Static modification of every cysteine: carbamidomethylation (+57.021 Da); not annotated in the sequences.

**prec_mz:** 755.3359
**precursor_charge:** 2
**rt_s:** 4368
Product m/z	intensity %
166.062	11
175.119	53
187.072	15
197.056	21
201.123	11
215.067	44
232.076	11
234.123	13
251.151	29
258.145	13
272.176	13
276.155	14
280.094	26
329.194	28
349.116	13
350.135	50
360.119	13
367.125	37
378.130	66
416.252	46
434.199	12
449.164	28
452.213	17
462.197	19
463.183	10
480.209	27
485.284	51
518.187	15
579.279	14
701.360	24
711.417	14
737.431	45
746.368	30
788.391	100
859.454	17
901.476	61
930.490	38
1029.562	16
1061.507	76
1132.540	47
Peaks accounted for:
ion	m/z
y1	175.119
y3	329.194
y5	485.284
y7	701.360
y8	788.391
y9	901.476
y10	1061.507
y11	1132.540
b2	215.067
b3	378.130
b4	449.164
b2-H2O	197.056
b3-H2O	360.119
a2	187.072
a3	350.135
int(LS)	201.123
int(AC)	232.076
Suggested sequence: [Acetyl]-DGYACLSTDGVGPR [0.80]
Precursor neutral mass: 1508.657 Da

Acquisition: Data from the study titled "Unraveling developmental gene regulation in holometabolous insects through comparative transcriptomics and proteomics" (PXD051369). The analysed material came from Bombyx mori. The sample: material: whole animal; time: egg, freshly laid (white); stage: egg. The digesting enzyme was trypsin. Mass spectrometer Orbitrap Exploris 480, fragmentation HCD.